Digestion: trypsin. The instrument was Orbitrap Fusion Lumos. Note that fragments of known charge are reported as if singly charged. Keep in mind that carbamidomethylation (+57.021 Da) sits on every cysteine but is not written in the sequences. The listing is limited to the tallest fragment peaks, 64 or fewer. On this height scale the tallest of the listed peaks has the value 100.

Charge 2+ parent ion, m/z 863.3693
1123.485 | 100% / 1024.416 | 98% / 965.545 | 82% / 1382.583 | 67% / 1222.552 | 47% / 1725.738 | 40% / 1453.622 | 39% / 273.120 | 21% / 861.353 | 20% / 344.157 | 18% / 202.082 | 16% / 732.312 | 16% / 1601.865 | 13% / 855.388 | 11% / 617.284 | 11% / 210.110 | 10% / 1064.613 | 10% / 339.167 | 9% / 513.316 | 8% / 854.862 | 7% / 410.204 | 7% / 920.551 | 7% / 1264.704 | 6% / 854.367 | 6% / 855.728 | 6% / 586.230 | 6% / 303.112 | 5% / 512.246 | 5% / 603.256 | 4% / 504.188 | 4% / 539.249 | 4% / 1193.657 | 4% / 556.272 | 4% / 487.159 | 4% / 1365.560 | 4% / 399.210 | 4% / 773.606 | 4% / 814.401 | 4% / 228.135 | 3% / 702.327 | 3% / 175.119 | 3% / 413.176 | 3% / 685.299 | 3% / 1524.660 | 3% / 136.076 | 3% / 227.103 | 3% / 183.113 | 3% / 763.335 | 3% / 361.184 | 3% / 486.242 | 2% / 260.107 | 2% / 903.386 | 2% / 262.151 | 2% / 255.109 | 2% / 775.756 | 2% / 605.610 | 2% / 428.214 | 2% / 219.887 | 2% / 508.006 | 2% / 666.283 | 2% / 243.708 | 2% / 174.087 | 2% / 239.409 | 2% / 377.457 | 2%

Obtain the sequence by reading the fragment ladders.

Neutral precursor mass: 1724.724 Da, from m/z 863.3693 at charge 2+.

Stepping through the y ions from the C-terminus, beginning from water plus a proton (19.018):
y1 175.119: +156.101 = R
y2 262.151: +87.032 = S
y3 399.210: +137.059 = H
y4 486.242: +87.032 = S
y5 617.284: +131.042 = M
y6 732.312: +115.028 = D
y7 861.353: +129.041 = E
y8 1024.416: +163.063 = Y
y9 1123.485: +99.069 = V
y10 1222.552: +99.067 = V
y11 1382.583: +160.031 = C(+57.02)
y12 1453.622: +71.039 = A
y13 1524.660: +71.038 = A
Difference between MH+ and the last y ion: 201.07 = a gap (could be N + S, in either order)

b series (read from the N-terminus; start 1.007, a proton):
b2 202.082: +201.075 = a gap (could be N + S, in either order)
b3 273.120: +71.038 = A
b4 344.157: +71.037 = A
b5 504.188: +160.031 = C(+57.02)
b6 603.256: +99.068 = V
b7 702.327: +99.071 = V

Sequence with mass gaps: [201.075]AACVVYEDMSHSR.

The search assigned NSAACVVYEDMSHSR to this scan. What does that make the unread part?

201.075: NS, 201.075 by calculation
The whole peptide comes to 1724.725 Da, against 1724.724 measured.

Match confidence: 99%
Interpreted peaks: [(136.076, "imm Y"), (174.087, "a(2)"), (175.119, "y(1)"), (202.082, "b(2)"), (255.109, "b(3)-H2O"), (260.107, "internal CV"), (262.151, "y(2)"), (273.120, "b(3)"), (303.112, "internal AAC"), (344.157, "b(4)"), (399.210, "y(3)"), (486.242, "y(4)"), (487.159, "b(5)-NH3"), (504.188, "b(5)"), (586.230, "b(6)-NH3"), (603.256, "b(6)"), (617.284, "y(5)"), (685.299, "b(7)-NH3"), (702.327, "b(7)"), (732.312, "y(6)"), (854.367, "parent-H2O++"), (854.862, "parent-NH3++"), (861.353, "y(7)"), (1024.416, "y(8)"), (1123.485, "y(9)"), (1222.552, "y(10)"), (1365.560, "y(11)-NH3"), (1382.583, "y(11)"), (1453.622, "y(12)"), (1524.660, "y(13)"), (1725.738, "parent")]